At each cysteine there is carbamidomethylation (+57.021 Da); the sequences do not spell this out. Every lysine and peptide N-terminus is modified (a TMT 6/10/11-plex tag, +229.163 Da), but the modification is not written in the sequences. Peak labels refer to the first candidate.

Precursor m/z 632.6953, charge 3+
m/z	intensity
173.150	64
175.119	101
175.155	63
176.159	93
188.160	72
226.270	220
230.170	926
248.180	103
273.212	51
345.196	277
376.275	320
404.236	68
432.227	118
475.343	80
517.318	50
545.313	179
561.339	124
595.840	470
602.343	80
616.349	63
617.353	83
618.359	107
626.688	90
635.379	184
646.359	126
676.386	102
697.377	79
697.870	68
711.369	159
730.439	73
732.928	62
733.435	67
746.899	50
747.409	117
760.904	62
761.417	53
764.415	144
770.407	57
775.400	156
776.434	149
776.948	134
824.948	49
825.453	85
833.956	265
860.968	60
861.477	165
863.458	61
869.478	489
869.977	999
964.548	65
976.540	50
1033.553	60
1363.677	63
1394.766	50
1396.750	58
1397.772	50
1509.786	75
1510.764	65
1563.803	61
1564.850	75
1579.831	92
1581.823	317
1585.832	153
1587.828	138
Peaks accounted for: y1 (376.275), y2 (475.343), y3 (635.379), y4 (764.415), y5^2 (561.339), y7^2 (676.386), y8^2 (732.928), b1 (345.196), b2 (432.227), b3 (545.313), b4 (646.359), b5 (775.400), b8^2 (711.369), b9^2 (760.904), y6-NH3^2 (617.353), a2 (404.236), a3 (517.318), a5 (747.409), precursor-H2O^3 (626.688), int(EKE) (616.349), whole tag (230.170), y8^2 13C (733.435)
Candidate: DSLTEKECVK
How sure: 99%
Other contenders: none
Modified residues: only the fixed ones
Molecular formula: C73[13C]12H145N16[15N]3O26S
Calculated monoisotopic mass: 1895.0642 Da
Precursor mass error: -0.1 ppm
Bond coverage: 9 of 9
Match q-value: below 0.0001
Source protein: DNA (cytosine-5)-methyltransferase 1 (DNMT1, P26358)
Neutral mass: 1895.064 Da
Residues the ladder does not order: none

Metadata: Source organism: Homo sapiens. Recorded for this sample: strain: SaOS-2; material: osteosarcoma cells; tmt mix: MST4 overexpression and empty vector control, three replicates each. Digestion enzyme: trypsin. Instrument and fragmentation method: Orbitrap Fusion, HCD.